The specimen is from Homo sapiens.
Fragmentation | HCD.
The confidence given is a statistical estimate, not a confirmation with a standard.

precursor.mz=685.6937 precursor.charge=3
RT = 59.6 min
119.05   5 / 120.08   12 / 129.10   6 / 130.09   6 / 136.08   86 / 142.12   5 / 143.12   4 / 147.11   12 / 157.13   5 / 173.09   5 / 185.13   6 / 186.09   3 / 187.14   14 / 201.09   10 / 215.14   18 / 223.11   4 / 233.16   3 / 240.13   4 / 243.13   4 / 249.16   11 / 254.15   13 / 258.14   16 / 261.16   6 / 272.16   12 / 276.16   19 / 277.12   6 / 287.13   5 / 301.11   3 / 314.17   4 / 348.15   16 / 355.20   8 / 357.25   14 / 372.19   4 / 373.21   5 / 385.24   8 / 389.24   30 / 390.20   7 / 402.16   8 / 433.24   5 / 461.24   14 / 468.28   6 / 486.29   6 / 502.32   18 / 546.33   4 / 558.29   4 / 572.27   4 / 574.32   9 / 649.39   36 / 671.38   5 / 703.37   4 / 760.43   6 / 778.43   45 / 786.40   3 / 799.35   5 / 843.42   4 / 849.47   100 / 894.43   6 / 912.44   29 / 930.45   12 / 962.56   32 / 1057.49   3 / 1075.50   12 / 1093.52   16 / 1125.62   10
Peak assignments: {"y1": 147.11, "y2": 276.16, "y3": 389.24, "y4": 502.32, "y5": 649.39, "y6": 778.43, "y7": 849.47, "y8": 962.56, "y9": 1125.62, "b2": 215.14, "b3": 272.16, "b4": 385.24, "b5": 486.29, "b7": 671.38, "b8": 786.40, "b9": 843.42, "b10": 930.45, "b11": 1093.52, "y1-H2O": 129.10, "y1-NH3": 130.09, "y2-H2O": 258.14, "y6-H2O": 760.43, "b3-H2O": 254.15, "b5-H2O": 468.28, "b10-H2O": 912.44, "b11-H2O": 1075.50, "a2": 187.14, "a4": 357.25, "LA-CO internal": 157.13, "AE-CO internal": 173.09, "LA internal": 185.13, "GQ internal": 186.09, "AE internal": 201.09, "FL-CO internal": 233.16, "LE internal": 243.13, "FL internal": 261.16, "EF internal": 277.12, "TGQ internal": 287.13, "GQD internal": 301.11, "LAE internal": 314.17, "AEF internal": 348.15, "EFL-H2O internal": 372.19, "TGIT internal": 373.21, "EFL internal": 390.20, "TGQD internal": 402.16, "LAEF internal": 461.24, "imm. F": 120.08, "imm. Y": 136.08}
Best candidate: ITGITGQDGSYLAEFLLEK
Estimated confidence: 0.99
Not ruled out: n/a
Modifications: none
Mass error: +1.0 ppm
Explained intensity: 89%
Taxon: Homo sapiens